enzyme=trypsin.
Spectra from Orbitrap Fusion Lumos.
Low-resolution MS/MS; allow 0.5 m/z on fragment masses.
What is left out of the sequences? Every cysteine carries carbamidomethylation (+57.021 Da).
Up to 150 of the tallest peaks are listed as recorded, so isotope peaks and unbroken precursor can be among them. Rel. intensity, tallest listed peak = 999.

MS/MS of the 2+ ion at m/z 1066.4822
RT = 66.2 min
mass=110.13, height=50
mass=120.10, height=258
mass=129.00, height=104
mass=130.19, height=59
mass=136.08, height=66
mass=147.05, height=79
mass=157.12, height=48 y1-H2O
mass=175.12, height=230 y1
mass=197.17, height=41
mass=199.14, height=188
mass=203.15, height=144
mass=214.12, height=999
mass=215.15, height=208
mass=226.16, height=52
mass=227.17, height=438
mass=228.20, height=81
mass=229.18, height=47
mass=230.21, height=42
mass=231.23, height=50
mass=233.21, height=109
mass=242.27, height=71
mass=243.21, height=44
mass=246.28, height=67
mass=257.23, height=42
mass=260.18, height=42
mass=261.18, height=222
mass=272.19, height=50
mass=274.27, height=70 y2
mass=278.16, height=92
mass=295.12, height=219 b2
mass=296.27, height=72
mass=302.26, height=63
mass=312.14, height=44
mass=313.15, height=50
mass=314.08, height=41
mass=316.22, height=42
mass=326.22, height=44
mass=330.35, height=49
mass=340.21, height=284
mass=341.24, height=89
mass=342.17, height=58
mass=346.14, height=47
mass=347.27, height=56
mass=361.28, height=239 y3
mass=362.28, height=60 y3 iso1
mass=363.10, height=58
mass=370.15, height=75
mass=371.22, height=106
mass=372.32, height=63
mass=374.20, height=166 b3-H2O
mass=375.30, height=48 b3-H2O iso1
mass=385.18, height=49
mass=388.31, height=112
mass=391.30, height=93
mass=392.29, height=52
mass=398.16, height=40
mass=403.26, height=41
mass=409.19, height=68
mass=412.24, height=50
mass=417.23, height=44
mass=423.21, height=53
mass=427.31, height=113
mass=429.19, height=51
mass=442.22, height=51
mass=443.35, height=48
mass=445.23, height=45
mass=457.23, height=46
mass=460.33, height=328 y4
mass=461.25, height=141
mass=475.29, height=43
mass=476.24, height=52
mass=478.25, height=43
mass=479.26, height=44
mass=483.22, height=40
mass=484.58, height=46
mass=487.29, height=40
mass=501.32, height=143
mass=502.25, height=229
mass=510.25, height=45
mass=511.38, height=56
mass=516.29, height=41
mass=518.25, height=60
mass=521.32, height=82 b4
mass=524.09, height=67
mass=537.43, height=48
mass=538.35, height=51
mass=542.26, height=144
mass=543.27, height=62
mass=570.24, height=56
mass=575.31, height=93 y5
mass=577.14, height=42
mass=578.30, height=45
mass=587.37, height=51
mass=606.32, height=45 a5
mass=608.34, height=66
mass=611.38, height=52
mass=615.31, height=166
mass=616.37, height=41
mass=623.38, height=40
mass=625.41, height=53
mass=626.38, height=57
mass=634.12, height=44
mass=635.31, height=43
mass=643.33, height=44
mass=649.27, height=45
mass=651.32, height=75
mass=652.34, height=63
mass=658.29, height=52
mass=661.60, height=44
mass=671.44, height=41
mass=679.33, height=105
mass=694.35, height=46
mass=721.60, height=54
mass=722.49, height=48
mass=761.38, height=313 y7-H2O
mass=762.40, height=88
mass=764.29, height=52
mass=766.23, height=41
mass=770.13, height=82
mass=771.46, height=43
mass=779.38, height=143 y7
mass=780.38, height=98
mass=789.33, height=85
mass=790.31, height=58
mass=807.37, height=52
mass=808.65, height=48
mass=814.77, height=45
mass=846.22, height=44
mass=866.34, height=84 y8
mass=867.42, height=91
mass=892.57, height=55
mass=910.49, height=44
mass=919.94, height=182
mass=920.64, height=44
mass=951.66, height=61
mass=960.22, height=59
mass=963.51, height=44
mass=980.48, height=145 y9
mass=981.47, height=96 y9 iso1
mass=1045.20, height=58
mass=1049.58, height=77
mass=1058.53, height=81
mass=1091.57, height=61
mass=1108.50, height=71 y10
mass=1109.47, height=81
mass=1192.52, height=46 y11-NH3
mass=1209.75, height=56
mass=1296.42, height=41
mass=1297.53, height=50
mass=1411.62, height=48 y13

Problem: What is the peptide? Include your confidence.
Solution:
* FM[+15.9949]PELSDSTQNSGFDVSVR | high